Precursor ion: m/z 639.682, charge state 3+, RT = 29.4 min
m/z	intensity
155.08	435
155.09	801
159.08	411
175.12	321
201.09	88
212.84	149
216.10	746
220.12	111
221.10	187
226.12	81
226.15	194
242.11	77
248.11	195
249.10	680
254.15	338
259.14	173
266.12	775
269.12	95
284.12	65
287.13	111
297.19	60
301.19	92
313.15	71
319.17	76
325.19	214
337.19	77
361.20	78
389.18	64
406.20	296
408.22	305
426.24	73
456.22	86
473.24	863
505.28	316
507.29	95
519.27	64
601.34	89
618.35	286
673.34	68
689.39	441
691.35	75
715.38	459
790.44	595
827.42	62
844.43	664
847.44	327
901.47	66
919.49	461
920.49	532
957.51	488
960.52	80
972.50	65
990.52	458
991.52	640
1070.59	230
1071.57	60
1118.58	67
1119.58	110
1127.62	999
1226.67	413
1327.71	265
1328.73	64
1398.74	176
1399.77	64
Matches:
1. HQPGVATVGLIENKPNSR (prob. 99%)
Modified residues: none; Formula: C82H137N27O26; Calculated monoisotopic mass: 1916.0228 Da; Intensity explained: 48%; Cleavages seen: 11 of 17; Measured neutral mass: 1916.024 Da
Fragment assignments:
| m/z | ion |
|---|---|
| 175.12 | y1 |
| 473.24 | y4 |
| 601.34 | y5 |
| 715.38 | y6 |
| 844.43 | y7 |
| 957.51 | y8 |
| 1070.59 | y9 |
| 1127.62 | y10 |
| 1226.67 | y11 |
| 266.12 | b2 |
| 519.27 | b5 |
| 691.35 | b7 |
| 847.44 | b9 |
| 960.52 | b10 |
| 456.22 | y4-NH3 |
| 248.11 | b2-H2O |
| 249.10 | b2-NH3 |
| 673.34 | b7-H2O |
| 155.08 | int PG |
| 226.12 | int QP |
| 226.15 | int KP |
| 254.15 | int PGV |
| 325.19 | int PGVA |
| 426.24 | int PGVAT |

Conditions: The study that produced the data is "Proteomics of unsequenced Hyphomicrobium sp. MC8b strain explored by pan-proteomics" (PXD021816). Species: Hyphomicrobium sp. MC8b. The sample: strain: MC8b; material: cells; medium: mineral minimal medium; time: exponential phase; genome: PRJEB40967. The protease here was trypsin. Tandem mass spectra were obtained on Q Exactive HF.